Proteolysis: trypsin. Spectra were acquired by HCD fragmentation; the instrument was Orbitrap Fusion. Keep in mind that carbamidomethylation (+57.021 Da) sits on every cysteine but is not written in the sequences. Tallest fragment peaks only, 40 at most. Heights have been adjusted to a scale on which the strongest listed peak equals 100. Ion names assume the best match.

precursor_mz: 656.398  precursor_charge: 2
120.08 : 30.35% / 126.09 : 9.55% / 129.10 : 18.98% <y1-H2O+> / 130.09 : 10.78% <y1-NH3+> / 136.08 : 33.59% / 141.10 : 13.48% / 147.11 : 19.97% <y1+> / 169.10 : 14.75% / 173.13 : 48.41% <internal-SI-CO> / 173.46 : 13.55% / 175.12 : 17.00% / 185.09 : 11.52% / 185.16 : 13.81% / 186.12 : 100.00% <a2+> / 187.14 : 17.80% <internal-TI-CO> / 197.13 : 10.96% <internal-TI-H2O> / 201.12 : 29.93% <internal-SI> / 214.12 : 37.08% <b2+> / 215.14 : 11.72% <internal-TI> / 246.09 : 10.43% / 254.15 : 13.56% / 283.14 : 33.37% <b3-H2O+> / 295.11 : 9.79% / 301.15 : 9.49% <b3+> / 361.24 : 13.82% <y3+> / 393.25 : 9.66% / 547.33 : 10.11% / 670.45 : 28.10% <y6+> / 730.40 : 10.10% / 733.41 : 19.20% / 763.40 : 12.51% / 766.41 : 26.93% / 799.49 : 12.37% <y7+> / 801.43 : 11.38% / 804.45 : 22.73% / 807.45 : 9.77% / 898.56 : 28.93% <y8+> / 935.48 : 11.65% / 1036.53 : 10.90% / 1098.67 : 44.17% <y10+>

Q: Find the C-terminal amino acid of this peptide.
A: K, lysine.

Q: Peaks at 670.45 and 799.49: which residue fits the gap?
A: The distance between the peaks is 129.04, which fits the residue mass of glutamate (E), 129.04.

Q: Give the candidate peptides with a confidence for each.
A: NVSIVEPLVTIK
Match probability: 0.99
Could also be: none found

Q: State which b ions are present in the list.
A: b2 and b3.

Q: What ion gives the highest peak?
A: Assignment for m/z 186.12: a2+, i.e. the first 2 residues (NV), charge 1+, minus CO.

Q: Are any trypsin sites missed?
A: Count: 0.

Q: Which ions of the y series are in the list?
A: y1, y3, y6, y7, y8 and y10.